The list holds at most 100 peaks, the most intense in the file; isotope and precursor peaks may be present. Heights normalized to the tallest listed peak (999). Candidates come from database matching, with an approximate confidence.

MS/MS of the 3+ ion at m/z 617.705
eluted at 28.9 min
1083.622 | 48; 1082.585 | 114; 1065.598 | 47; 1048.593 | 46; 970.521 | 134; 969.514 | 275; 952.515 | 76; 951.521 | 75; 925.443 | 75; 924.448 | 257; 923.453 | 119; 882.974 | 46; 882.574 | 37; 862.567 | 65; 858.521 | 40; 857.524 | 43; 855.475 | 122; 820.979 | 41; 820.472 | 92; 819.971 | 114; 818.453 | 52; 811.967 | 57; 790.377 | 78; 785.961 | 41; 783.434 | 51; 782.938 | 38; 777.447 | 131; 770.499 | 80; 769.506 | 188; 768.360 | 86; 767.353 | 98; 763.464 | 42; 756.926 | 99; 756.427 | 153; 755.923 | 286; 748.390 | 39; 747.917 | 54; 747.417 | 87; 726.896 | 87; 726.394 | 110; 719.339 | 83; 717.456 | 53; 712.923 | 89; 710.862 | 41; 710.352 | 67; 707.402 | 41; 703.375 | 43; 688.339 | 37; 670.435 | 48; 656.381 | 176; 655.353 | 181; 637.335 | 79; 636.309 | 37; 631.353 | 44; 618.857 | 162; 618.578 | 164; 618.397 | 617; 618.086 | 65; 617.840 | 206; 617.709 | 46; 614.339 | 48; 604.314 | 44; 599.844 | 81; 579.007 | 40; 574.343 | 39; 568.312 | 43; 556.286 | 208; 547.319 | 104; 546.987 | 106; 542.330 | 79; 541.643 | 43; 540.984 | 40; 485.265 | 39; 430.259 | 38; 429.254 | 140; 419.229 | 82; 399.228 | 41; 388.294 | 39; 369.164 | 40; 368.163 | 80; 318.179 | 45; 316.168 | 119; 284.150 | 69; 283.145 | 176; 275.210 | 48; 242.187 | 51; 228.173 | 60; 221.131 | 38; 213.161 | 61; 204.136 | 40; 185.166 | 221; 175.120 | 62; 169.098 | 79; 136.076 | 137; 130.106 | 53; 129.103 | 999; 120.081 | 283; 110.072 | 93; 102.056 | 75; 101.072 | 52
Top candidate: LVKPAFLINSIVHTNGK (confidence 99%)
Molecular formula: C86H143N23O22; Theoretical neutral mass: 1850.0778 Da; Backbone bonds with an ion: 12 of 16; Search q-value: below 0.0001; Observed mass: 1850.093 Da
Assigned peaks: y2+ at 204.136, y3+ at 318.179, y4+ at 419.229, y5+ at 556.286, y6+ at 655.353, y8+ at 855.475, y9+ at 969.514, y9++ at 485.265, y10+ at 1082.585, y13++ at 707.402, y14++ at 755.923, y15++ at 819.971, y15+++ at 546.987, b2+ at 213.161, b7+ at 769.506, b8+ at 882.574, b10++ at 542.330, y1-H2O+ at 129.103, y6-H2O+ at 637.335, y9-H2O+ at 951.521, y14-NH3++ at 747.417, a2+ at 185.166, internal-PAF at 316.168, internal-PAFL at 429.254, internal-PAFLIN at 656.381, imm H at 110.072, imm F at 120.081, y1-H2O+ M+1 at 130.106, internal-PAFL M+1 at 430.259, y15+++ M+1 at 547.319, y14-NH3++ M+1 at 747.917, y14++ M+1 at 756.427, y14++ M+2 at 756.926, y15++ M+1 at 820.472, y15++ M+2 at 820.979, y9+ M+1 at 970.521

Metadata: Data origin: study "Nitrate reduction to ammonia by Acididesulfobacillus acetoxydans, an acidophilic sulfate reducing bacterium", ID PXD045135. Organism of origin: Acididesulfobacillus acetoxydans. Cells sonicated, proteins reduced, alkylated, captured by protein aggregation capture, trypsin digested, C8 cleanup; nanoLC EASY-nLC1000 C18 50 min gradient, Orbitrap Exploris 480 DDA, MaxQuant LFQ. Recorded for this sample: strain: DSM 29876; material: cells; medium: anoxic basal medium with glycerol and yeast extract; time: mid-exponential phase; treatment: sulfate as electron acceptor (20 mM sulfate). Cleavage enzyme: trypsin. MS2 spectra: HCD, acquired on Orbitrap Exploris 480.